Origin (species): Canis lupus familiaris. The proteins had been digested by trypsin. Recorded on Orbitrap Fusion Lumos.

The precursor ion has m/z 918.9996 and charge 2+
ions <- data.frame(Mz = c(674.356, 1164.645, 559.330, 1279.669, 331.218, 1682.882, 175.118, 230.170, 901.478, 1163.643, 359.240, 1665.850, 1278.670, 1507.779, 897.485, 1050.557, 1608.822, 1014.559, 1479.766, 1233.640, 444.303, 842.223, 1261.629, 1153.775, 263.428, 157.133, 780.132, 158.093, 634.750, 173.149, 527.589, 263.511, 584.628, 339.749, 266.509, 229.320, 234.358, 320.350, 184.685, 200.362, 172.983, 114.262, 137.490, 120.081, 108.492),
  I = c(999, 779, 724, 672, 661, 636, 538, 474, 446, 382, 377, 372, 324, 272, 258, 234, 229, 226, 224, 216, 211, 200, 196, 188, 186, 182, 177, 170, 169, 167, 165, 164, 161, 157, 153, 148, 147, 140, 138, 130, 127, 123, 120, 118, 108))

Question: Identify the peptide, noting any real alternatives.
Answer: (tmt)-TLDDLNLSTFEALR
Posterior probability: 0.99
Competing matches: n/a

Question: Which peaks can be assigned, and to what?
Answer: 120.081 = immonium F, 158.093 = y1-NH3, 175.118 = y1, 230.170 = cleaved tag, 331.218 = b1, 359.240 = y3, 444.303 = b2, 559.330 = b3, 674.356 = b4, 901.478 = b6, 1014.559 = b7, 1050.557 = y9, 1163.643 = y10, 1278.670 = y11

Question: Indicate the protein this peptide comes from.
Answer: Diacylglycerol kinase (DGKA, A0A8C0NMJ1), residues 491 to 504.

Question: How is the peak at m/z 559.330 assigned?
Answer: m/z 559.330 is identified as b3, representing the first 3 residues (TLD), charge 1+.

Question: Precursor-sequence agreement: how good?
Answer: The mass error is +0.8 ppm, as the calculated m/z is 918.9989.

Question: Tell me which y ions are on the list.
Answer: y1, y3, y9, y10 and y11.